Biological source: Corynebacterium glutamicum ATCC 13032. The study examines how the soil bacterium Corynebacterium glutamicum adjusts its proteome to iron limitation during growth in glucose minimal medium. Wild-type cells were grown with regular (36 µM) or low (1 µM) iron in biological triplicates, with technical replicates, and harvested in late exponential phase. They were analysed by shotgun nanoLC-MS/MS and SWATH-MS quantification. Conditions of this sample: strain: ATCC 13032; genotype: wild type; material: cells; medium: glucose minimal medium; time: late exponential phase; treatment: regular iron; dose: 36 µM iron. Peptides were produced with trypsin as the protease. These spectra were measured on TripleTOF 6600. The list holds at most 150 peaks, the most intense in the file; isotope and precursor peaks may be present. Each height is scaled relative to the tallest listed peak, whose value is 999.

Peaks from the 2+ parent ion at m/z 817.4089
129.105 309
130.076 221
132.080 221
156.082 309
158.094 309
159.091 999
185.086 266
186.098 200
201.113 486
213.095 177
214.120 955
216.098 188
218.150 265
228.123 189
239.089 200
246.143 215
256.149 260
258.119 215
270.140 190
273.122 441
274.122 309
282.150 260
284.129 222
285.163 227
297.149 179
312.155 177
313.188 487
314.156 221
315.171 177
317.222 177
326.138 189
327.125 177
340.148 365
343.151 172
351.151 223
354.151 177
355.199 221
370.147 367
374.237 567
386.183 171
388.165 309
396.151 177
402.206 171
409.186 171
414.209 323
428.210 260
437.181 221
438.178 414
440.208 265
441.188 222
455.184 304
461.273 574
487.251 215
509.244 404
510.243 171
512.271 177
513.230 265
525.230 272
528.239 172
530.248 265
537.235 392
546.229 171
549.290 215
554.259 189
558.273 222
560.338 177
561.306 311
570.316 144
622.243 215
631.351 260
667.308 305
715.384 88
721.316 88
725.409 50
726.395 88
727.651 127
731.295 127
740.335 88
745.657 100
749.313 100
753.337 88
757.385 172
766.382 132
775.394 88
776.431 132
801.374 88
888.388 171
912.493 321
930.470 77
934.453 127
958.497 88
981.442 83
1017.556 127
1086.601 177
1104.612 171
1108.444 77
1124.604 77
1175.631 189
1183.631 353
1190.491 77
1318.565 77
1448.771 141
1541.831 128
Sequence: WSNAASELSGAVSGVAK
P(correct): 0.99
Next best: none
PTMs: none
Formula: C70H112N20O25
Monoisotopic mass: 1632.8107 Da
Share of listed intensity explained: 18%
Cleavages seen: 9 of 16
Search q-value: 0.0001
From protein: Uncharacterized protein (Cgl0377, Q8NTD0)
Measured neutral mass: 1632.803 Da
Annotation: 218.150 y2 +AK | 317.222 y3 +V | 374.237 y4 +G | 461.273 y5 +S | 560.338 y6 +V | 1017.556 y11 | 1104.612 y12 +S | 1175.631 y13 +A | 388.165 b3 +WSN | 1086.601 y12-H2O | 370.147 b3-H2O | 441.188 b4-H2O | 159.091 immonium W